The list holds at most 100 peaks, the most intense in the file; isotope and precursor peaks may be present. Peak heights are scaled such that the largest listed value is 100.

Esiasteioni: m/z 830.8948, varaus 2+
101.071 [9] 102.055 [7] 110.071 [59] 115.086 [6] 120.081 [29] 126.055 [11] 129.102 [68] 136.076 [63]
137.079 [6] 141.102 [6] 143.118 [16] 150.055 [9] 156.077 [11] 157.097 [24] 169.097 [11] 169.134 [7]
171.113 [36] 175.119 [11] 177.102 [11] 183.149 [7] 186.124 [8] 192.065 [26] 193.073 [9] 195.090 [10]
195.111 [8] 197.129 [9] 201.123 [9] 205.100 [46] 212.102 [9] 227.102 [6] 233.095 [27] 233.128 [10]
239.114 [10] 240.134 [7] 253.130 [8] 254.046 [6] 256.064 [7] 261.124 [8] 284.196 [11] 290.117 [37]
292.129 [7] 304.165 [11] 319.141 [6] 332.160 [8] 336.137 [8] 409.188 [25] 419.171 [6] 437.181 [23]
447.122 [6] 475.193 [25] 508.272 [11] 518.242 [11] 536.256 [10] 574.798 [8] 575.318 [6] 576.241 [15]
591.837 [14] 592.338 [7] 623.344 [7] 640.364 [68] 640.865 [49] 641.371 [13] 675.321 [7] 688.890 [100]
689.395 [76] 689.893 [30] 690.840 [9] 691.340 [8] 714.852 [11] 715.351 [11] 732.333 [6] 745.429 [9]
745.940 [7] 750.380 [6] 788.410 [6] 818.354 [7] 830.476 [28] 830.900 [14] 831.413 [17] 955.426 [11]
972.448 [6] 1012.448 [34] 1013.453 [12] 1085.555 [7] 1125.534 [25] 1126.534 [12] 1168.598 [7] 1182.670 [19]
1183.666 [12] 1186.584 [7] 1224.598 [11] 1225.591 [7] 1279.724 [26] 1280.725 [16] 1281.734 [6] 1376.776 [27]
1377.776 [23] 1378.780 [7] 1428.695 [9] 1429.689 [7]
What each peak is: 110.071 -> imm H, 205.100 -> a2, 290.117 -> b3, 1012.448 -> y9, 120.081 -> imm F, 233.095 -> b2, 1125.534 -> y10, 409.188 -> a4, 475.193 -> y4, 437.181 -> b4, 576.241 -> y5, 1013.453 -> y9 13C, 1126.534 -> y10 13C, 518.242 -> b5-H2O, 714.852 -> y13++, 715.351 -> y13++ 13C, 1224.598 -> y11, 955.426 -> y8, 304.165 -> int(GFV), 536.256 -> b5, 1428.695 -> y13, 690.840 -> b13++, 336.137 -> int(MGF), 691.340 -> b13++ 13C, 1168.598 -> b11-H2O, 1429.689 -> y13 13C, 1085.555 -> b10, 1225.591 -> y11 13C, 102.055 -> imm E, 1186.584 -> b11, 818.354 -> y7, 972.448 -> b9, 419.171 -> b4-H2O
First choice: TMGFVIGHEITHGFD
Confidence in the match: 99%
Modifications: none; Chemical formula: C75H109N19O22S; Theoretical neutral mass: 1659.7715 Da; Mass error: +2.1 ppm; Cleavages seen: 11 of 14; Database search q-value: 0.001; Taxon: Diaphorina citri

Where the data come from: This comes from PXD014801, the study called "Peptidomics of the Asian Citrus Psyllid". The material is from Diaphorina citri. There was no protease digestion in this experiment. Recorded on Orbitrap Fusion Lumos.